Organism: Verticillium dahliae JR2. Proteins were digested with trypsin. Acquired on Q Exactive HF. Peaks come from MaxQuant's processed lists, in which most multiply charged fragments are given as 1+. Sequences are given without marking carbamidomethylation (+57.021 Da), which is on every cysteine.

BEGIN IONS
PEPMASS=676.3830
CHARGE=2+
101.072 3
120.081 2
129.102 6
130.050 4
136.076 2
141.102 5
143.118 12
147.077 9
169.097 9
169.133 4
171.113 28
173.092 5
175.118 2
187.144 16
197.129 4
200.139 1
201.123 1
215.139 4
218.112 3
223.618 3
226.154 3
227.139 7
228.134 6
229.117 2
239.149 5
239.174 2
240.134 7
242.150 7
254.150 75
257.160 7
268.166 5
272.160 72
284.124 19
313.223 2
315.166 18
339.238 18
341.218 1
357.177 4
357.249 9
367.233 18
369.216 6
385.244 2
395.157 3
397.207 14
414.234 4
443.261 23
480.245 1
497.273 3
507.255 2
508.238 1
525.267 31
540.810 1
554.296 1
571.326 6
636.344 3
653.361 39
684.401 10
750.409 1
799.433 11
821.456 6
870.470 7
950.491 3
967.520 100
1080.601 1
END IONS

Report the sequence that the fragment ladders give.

Neutral mass 1350.751 Da (precursor m/z 676.3830, 2+).

The y series is read from the C-terminus and starts from water plus a proton (19.018):
y1 147.077: +128.059 = Q
y2 218.112: +71.035 = A
y3 315.166: +97.054 = P
y4 443.261: +128.095 = K
y5 571.326: +128.065 = Q
y6 684.401: +113.075 = L/I
y7 799.433: +115.032 = D
y8 870.470: +71.037 = A
y9 967.520: +97.050 = P
y10 1080.601: +113.081 = L/I
From the last y ion to the intact peptide (MH+): 271.16 = a gap (residues unknown)

With a proton (1.007) as the starting point, the b ladder from the N-terminus reads:
b2 171.113: +170.106 = a mass that would fit A + V, or G + L/I
b3 272.160: +101.047 = T
b4 385.244: +113.084 = L/I

The steps fix <gap 170.106>TLPADLQKPAQ, where a mass stands for residues that they leave open. Leu and Ile weigh the same, so both are written L.

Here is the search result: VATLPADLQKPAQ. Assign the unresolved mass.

170.106 = VA (calculated 170.106)
Total: 1350.751 Da calculated, 1350.751 Da from the precursor.

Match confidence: 99%
Annotated peaks: 101.072 (imm Q), 130.050 (y1-NH3), 141.102 (int. PA-CO), 143.118 (a2), 147.077 (y1), 169.097 (int. PA), 171.113 (b2), 173.092 (int. AT), 187.144 (int. TL-CO), 197.129 (int. TL-H2O), 201.123 (int. DL-CO), 215.139 (int. TL), 218.112 (y2), 226.154 (int. KP), 229.117 (int. DL), 242.150 (int. LQ), 254.150 (b3-H2O), 257.160 (int. QK), 272.160 (b3), 284.124 (int. PAD), 315.166 (y3), 357.177 (int. DLQ), 357.249 (a4), 367.233 (b4-H2O), 385.244 (b4), 397.207 (int. LPAD), 443.261 (y4), 525.267 (int. PADLQ), 540.810 (y10(2+)), 554.296 (y5-NH3), 571.326 (y5), 653.361 (int. PADLQK), 684.401 (y6), 799.433 (y7), 870.470 (y8), 950.491 (y9-NH3), 967.520 (y9), 1080.601 (y10)